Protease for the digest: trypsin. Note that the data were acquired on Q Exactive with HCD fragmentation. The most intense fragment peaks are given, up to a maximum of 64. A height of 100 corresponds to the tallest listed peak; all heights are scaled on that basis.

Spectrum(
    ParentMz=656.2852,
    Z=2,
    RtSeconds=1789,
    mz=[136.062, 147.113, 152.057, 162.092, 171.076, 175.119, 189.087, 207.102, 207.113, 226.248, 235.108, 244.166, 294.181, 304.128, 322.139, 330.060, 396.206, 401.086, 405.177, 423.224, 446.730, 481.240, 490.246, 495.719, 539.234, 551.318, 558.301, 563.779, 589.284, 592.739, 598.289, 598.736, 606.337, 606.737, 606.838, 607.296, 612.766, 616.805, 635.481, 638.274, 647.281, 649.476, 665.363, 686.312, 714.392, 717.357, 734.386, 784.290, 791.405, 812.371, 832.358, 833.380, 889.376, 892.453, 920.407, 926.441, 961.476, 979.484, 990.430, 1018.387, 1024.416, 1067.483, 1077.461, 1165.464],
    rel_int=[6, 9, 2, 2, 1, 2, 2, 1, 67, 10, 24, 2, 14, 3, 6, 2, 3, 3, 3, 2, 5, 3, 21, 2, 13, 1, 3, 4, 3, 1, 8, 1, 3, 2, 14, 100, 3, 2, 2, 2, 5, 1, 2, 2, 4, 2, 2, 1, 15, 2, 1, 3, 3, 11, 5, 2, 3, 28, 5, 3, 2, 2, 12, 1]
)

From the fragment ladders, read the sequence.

A neutral mass of 1310.556 Da follows from the precursor at m/z 656.2852 with charge 2+.

y series, C-terminal end first, starting from the mass of water plus a proton (19.018):
y1 147.113: +128.095 = K
y2 294.181: +147.068 = F
y3 423.224: +129.043 = E
y4 551.318: +128.094 = K
y5 665.363: +114.045 = N
y6 832.358: +166.995 = S(+79.97)
y7 889.376: +57.018 = G
y8 990.430: +101.054 = T
y9 1077.461: +87.031 = S
Interval from the last y ion to the full peptide (MH+): 234.10 = a gap (could be A + Y, or F + S, or H + P, in either order)

b ladder from the N-terminus, baseline proton = 1.007:
b2 235.108: +234.101 = a gap (could be A + Y, or F + S, or H + P, in either order)
b3 322.139: +87.031 = S
b? 1018.387: +696.248 = a gap (residues unknown)
b? 1165.464: +147.077 = F
Last b -> MH+ - H2O (whole peptide): 128.09 = K

So far the sequence reads [gap 234.101]STGS(+79.97)NKEFK, with masses in place of the unread parts.

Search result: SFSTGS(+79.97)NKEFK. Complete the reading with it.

234.101: SF, 234.100 by calculation
The peptide's calculated mass is 1310.554 Da.

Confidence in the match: confident, 99%
Fragment ions:
- 147.11: y1
- 171.08: internal ST-H2O
- 189.09: internal ST
- 207.11: a2
- 235.11: b2
- 294.18: y2
- 304.13: b3-H2O
- 322.14: b3
- 396.21: y7-H3PO4++
- 405.18: b4-H2O
- 423.22: y3
- 446.73: y8-H3PO4++
- 490.25: y9-H3PO4++
- 495.72: y8++
- 539.23: y9++
- 551.32: y4
- 563.78: y10-H3PO4++
- 607.30: parent-H3PO4++
- 612.77: y10++
- 647.28: parent-H2O++
- 665.36: y5
- 734.39: y6-H3PO4
- 791.41: y7-H3PO4
- 832.36: y6
- 889.38: y7
- 892.45: y8-H3PO4
- 920.41: b9-H3PO4
- 979.48: y9-H3PO4
- 990.43: y8
- 1018.39: b9
- 1067.48: b10-H3PO4
- 1077.46: y9
- 1165.46: b10